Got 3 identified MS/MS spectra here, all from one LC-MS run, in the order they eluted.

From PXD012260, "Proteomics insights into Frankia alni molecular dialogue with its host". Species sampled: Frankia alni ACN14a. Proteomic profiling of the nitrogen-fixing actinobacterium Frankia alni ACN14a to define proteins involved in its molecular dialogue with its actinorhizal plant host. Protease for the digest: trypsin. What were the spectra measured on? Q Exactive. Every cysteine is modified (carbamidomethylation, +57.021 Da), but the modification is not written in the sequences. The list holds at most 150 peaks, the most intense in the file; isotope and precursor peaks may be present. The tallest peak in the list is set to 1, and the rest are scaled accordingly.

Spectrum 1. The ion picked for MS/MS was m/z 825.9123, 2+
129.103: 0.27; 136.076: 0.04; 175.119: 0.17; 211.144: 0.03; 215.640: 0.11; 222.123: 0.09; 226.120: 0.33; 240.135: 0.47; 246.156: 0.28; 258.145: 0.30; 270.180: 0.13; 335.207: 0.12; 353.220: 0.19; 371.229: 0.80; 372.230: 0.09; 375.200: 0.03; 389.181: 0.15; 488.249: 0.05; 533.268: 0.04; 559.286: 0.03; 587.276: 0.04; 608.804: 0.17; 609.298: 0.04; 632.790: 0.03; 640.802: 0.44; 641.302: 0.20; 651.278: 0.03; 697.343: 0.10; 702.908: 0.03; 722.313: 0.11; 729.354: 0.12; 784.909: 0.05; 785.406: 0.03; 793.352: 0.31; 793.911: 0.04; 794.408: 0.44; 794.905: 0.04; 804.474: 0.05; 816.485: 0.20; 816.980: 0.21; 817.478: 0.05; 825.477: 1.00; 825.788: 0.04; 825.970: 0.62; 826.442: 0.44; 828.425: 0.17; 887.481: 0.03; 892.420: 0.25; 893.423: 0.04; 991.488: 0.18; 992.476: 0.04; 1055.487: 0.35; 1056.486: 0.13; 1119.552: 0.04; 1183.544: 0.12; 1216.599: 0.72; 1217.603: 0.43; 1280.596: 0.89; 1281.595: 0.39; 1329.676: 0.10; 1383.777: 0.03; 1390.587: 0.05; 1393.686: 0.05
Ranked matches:
#1 EKLPQYVAAM(ox)EEAR (0.99)
PTMs: oxidation on M10
Theoretical neutral mass: 1649.8083 Da
Share of listed intensity explained: 67%
Source protein: Dioxygenase hydroxylase component alpha subunit (FRAAL3402, Q0RKB2)
Ion assignments:
  175.119 y1
  246.156 y2
  375.200 y3
  651.278 y5
  722.313 y6
  793.352 y7
  892.420 y8
  1055.487 y9
  1183.544 y10
  1280.596 y11
  640.802 y11(2+)
  1393.686 y12
  697.343 y12(2+)
  258.145 b2
  371.229 b3
  587.276 y5-CH4SO
  729.354 y7-CH4SO
  828.425 y8-CH4SO
  991.488 y9-CH4SO
  1119.552 y10-CH4SO
  1216.599 y11-CH4SO
  608.804 y11-CH4SO(2+)
  1329.676 y12-CH4SO
  240.135 b2-H2O
  353.220 b3-H2O
  793.911 parent-CH4SO(2+)
  211.144 int LP
  226.120 int PQ
  389.181 int PQY
  488.249 int PQYV
  559.286 int PQYVA
  136.076 Y immonium
  372.230 b3 isotope
  641.302 y11(2+) isotope
  893.423 y8 isotope
  1056.486 y9 isotope
  1217.603 y11-CH4SO isotope
  1281.595 y11 isotope

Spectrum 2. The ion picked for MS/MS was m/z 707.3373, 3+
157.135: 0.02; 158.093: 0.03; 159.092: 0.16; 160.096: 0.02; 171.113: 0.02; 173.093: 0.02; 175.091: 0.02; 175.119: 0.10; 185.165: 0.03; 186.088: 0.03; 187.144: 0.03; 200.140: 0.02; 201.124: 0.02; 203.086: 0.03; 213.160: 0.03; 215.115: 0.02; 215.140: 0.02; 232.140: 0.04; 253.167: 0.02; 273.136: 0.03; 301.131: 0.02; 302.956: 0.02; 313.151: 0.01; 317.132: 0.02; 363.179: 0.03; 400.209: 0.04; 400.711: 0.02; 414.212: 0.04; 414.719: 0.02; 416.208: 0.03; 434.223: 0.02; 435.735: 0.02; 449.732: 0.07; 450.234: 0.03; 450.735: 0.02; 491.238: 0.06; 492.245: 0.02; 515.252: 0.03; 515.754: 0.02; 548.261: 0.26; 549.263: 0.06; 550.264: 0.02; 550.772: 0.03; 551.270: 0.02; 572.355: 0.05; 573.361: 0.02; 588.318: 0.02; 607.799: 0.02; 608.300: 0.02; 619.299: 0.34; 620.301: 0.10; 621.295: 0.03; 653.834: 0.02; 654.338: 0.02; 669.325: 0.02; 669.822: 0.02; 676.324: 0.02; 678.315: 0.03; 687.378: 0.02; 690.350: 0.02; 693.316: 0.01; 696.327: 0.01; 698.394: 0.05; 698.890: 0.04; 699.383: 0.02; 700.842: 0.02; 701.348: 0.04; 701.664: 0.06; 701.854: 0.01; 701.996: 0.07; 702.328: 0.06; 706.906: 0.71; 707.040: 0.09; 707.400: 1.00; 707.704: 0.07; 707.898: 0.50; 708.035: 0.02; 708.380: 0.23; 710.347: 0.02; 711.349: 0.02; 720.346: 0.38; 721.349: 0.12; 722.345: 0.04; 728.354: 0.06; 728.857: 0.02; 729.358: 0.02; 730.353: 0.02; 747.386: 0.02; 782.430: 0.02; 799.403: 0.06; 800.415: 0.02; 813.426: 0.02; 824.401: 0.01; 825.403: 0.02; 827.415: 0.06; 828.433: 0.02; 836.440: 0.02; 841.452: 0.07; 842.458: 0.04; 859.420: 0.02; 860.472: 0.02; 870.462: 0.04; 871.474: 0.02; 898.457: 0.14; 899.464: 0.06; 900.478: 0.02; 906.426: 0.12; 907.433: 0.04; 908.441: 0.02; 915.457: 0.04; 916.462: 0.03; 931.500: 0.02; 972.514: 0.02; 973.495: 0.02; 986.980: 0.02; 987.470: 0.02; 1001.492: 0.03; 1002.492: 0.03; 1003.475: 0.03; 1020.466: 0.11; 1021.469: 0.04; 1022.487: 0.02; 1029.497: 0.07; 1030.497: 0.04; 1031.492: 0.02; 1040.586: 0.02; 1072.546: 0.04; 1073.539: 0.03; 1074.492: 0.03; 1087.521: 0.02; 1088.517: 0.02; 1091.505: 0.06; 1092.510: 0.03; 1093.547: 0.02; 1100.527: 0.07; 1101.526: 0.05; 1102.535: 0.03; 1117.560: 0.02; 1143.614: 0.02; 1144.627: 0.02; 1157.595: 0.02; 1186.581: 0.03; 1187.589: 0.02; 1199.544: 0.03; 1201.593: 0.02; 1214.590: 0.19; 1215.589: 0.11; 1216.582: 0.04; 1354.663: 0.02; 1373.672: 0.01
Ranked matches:
#1 VCRPGGTVAMANWTAGGAMGR (0.99)
PTMs: only the fixed ones
Theoretical neutral mass: 2118.9874 Da
Share of listed intensity explained: 47%
Source protein: Methyltransferase type 11 domain-containing protein (FRAAL5546, Q0RED1)
Ion assignments:
  175.119 y1
  232.140 y2
  363.179 y3
  434.223 y4
  491.238 y5
  548.261 y6
  619.299 y7
  720.346 y8
  906.426 y9
  1020.466 y10
  1091.505 y11
  416.208 b3
  728.354 b7
  827.415 b8
  414.212 b8(2+)
  898.457 b9
  449.732 b9(2+)
  1029.497 b10
  515.252 b10(2+)
  1100.527 b11
  550.772 b11(2+)
  1214.590 b12
  607.799 b12(2+)
  158.093 y1-NH3
  215.115 y2-NH3
  710.347 b7-H2O
  870.462 a9
  1072.546 a11
  1186.581 a12
  701.664 parent-NH3(3+)
  171.113 int VA
  173.093 int TA
  175.091 int AM-CO
  186.088 int AN
  201.124 int TV
  203.086 int AM
  273.136 int NW-CO
  301.131 int NW
  313.151 int PGGT
  159.092 W immonium
  160.096 W immonium isotope
  450.234 b9(2+) isotope
  450.735 b9(2+) 2nd isotope
  492.245 y5 isotope
  515.754 b10(2+) isotope
  549.263 y6 isotope
  550.264 y6 2nd isotope
  551.270 b11(2+) isotope
  608.300 b12(2+) isotope
  620.301 y7 isotope
  701.996 parent-NH3(3+) isotope
  702.328 parent-NH3(3+) 2nd isotope
  721.349 y8 isotope
  729.358 b7 isotope
  899.464 b9 isotope
  907.433 y9 isotope
  908.441 y9 2nd isotope
  1021.469 y10 isotope
  1030.497 b10 isotope
  1031.492 b10 2nd isotope
  1092.510 y11 isotope
  1101.526 b11 isotope
  1102.535 b11 2nd isotope
  1187.589 a12 isotope
  1215.589 b12 isotope
  1216.582 b12 2nd isotope
Probably co-isolated: LRTGNLADLVANR, 2+, precursor 706.90. Ions: y5 572.355, y6 687.378, b8 841.452, y11 1143.614

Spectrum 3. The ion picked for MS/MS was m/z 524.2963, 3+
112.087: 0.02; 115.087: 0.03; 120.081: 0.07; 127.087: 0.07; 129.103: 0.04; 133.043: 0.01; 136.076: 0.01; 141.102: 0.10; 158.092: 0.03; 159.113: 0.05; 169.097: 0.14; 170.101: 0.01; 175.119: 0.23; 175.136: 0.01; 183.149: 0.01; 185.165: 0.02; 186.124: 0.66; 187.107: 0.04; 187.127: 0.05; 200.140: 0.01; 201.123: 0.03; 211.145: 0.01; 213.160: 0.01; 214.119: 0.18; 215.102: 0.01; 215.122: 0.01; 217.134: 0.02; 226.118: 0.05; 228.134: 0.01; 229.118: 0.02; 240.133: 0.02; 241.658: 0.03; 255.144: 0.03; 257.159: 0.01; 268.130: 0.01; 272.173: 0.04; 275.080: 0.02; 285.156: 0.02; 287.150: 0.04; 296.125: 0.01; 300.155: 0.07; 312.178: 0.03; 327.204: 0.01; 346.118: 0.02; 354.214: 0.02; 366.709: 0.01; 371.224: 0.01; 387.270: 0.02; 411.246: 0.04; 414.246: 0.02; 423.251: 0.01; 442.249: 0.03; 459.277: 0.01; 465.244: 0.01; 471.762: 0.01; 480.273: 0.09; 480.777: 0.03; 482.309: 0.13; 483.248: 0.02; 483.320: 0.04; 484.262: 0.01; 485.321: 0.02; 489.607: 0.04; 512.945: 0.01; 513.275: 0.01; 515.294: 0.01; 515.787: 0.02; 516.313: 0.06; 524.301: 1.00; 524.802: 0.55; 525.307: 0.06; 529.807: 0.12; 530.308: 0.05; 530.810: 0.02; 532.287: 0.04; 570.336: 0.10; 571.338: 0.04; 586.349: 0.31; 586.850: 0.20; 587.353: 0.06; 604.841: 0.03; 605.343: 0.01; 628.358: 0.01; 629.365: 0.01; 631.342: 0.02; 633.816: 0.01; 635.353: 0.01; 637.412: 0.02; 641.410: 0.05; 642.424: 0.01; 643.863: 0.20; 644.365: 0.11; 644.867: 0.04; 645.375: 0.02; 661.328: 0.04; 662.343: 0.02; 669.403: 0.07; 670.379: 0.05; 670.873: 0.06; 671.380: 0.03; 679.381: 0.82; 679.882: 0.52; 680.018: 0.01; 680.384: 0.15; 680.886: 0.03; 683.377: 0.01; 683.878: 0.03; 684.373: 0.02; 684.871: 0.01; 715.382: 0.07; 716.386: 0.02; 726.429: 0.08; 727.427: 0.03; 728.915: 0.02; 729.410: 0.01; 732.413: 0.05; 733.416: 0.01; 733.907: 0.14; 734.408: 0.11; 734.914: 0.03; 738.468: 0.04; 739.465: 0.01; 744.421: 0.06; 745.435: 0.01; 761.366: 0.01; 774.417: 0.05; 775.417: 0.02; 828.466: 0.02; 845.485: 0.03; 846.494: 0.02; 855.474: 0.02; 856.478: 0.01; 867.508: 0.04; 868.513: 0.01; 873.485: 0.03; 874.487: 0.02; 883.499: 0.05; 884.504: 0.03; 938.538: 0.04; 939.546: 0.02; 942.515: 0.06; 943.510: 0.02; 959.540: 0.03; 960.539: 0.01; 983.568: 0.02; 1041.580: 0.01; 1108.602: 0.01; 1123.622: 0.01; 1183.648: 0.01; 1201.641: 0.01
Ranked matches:
#1 NVADLVNISSVAGRR (0.90)
PTMs: none
Theoretical neutral mass: 1569.8587 Da
Share of listed intensity explained: 54%
Source protein: Clavaldehyde dehydrogenase (cad, Q0RGK7)
Ion assignments:
  175.119 y1
  459.277 y4
  732.413 y7
  366.709 y7(2+)
  423.251 y8(2+)
  959.540 y9
  480.273 y9(2+)
  529.807 y10(2+)
  586.349 y11(2+)
  643.863 y12(2+)
  679.381 y13(2+)
  728.915 y14(2+)
  214.119 b2
  285.156 b3
  158.092 y1-NH3
  442.249 y4-NH3
  628.358 y6-NH3
  715.382 y7-NH3
  828.466 y8-NH3
  414.246 y8-H2O(2+)
  942.515 y9-NH3
  471.762 y9-NH3(2+)
  1041.580 y10-NH3
  635.353 y12-NH3(2+)
  670.379 y13-H2O(2+)
  670.873 y13-NH3(2+)
  268.130 b3-NH3
  186.124 a2
  257.159 a3
  159.113 int SV-CO
  169.097 int SV-H2O
  185.165 int LV-CO
  187.107 int SV
  200.140 int NI-CO
  201.123 int IS
  213.160 int LV
  228.134 int NI
  229.118 int DL
  300.155 int ADL
  327.204 int LVN
  112.087 R-NH3 immonium
  170.101 int SV-H2O isotope
  187.127 a2 isotope
  215.122 b2 isotope
  480.777 y9(2+) isotope
  530.308 y10(2+) isotope
  530.810 y10(2+) 2nd isotope
  586.850 y11(2+) isotope
  587.353 y11(2+) 2nd isotope
  644.365 y12(2+) isotope
  644.867 y12(2+) 2nd isotope
  671.380 y13-NH3(2+) isotope
  679.882 y13(2+) isotope
  680.384 y13(2+) 2nd isotope
  680.886 y13(2+) 3rd isotope
  716.386 y7-NH3 isotope
  733.416 y7 isotope
  943.510 y9-NH3 isotope
  960.539 y9 isotope